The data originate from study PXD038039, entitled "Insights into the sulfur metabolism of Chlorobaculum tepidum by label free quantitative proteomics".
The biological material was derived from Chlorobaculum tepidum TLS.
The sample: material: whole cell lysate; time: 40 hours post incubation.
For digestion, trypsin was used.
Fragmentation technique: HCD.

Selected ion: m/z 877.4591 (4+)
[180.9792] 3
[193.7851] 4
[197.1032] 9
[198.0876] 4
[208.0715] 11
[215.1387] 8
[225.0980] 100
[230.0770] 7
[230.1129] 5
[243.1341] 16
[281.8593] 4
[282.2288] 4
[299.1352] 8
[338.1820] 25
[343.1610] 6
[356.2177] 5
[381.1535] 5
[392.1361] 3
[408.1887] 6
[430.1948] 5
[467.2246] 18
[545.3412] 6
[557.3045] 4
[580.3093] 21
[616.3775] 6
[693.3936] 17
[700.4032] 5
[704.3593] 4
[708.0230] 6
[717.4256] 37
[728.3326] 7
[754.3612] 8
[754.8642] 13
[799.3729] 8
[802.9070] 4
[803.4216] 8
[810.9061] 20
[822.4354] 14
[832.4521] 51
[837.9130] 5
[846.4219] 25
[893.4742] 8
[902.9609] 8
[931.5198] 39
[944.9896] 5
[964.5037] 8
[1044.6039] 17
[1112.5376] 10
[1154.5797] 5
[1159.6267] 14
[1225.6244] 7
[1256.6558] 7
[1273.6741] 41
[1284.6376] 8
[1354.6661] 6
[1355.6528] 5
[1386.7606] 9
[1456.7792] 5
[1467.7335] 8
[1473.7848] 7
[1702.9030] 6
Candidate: SHIELLEAAYNHELAITQSINDLVDTALREK - 0.99
Modified residues: none | Calculated mass: 3505.8053 Da | Bonds covered: 22 of 30 | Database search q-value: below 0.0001 | Source protein: Ferritin (ftn, Q8KBP5) | Measured neutral mass: 3505.807 Da | Order not fixed by the main ion series: S1-H2, Y10-E13, T17-Q18, L28-K31
Ions assigned: a2 197.1032, int IT 215.1387, b2 225.0980, int ND 230.0770, int TQ 230.1129, int IE 243.1341, b3 338.1820, int IND 343.1610, int IEL 356.2177, int NHE 381.1535, int SIND 430.1948, b4 467.2246, y4 545.3412, b5 580.3093, y5 616.3775, b6 693.3936, y6-NH3 700.4032, y6 717.4256, b13²⁺ 754.3612, b13²⁺+i 754.8642, b14²⁺ 810.9061, b7 822.4354, y7 832.4521, b15-NH3²⁺ 837.9130, b15²⁺ 846.4219, b8 893.4742, b16²⁺ 902.9609, y8 931.5198, b9 964.5037, y9 1044.6039, y10 1159.6267, y11-NH3 1256.6558, y11 1273.6741, y12 1386.7606, y13 1473.7848, y15 1702.9030